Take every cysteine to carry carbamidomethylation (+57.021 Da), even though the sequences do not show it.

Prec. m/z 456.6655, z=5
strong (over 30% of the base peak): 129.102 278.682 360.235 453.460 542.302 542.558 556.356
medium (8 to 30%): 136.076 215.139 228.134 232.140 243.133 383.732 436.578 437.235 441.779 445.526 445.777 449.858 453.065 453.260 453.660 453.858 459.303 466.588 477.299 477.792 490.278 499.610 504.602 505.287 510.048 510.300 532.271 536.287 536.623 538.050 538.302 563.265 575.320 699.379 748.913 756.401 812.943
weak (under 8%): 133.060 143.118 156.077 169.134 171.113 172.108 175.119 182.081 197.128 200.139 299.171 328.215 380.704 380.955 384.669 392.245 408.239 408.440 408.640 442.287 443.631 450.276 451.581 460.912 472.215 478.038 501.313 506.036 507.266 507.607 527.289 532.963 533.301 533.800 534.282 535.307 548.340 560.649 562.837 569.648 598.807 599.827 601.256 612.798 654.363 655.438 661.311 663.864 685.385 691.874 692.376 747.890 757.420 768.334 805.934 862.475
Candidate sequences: {"LEEERRKKEQAVQVPVKGR": "confident, 99%"}
Modified residues: none | Chemical formula: C97H171N33O30 | Calculated monoisotopic mass: 2278.2870 Da | Error: +1.8 ppm | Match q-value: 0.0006 | Source protein: Protein PRRC2B (PRRC2B, Q5JSZ5) | Organism: Homo sapiens | Residues the ladder does not order: L1-E2, E3-K8
Labelled peaks:
143.118 → int(AV-CO)
169.134 → int(VP-CO)
171.113 → int(AV)
172.108 → y3-NH3++
175.119 → y1
197.128 → int(VP)
200.139 → int(VQ-CO)
215.139 → a2
228.134 → int(VQ)
232.140 → y2
243.133 → b2
278.682 → y5++
299.171 → int(QAV)
328.215 → y6++
360.235 → y3
383.732 → y7-NH3++
392.245 → y7++
408.239 → y17^5
408.440 → y17^5 13C
408.640 → y17^5 13C2
441.779 → y8++
453.065 → p-H2O^5
453.260 → p-NH3^5
453.460 → p-NH3^5 13C
453.660 → p-NH3^5 13C2
453.858 → p-NH3^5 13C3
459.303 → y4
466.588 → b11+++
477.299 → y9++
499.610 → b12+++
535.307 → b8++
542.302 → b13+++
556.356 → y5
575.320 → b14+++
599.827 → b9++
663.864 → b10++
699.379 → b11++
748.913 → b12++
812.943 → b13++
862.475 → b14++

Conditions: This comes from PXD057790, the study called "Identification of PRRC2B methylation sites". organism=Homo sapiens. Conditions of this sample: strain: HEK 293T; extract: chymotrypsin digest. The sample was digested using chymotrypsin. Tandem mass spectra were obtained on Q Exactive by means of HCD fragmentation.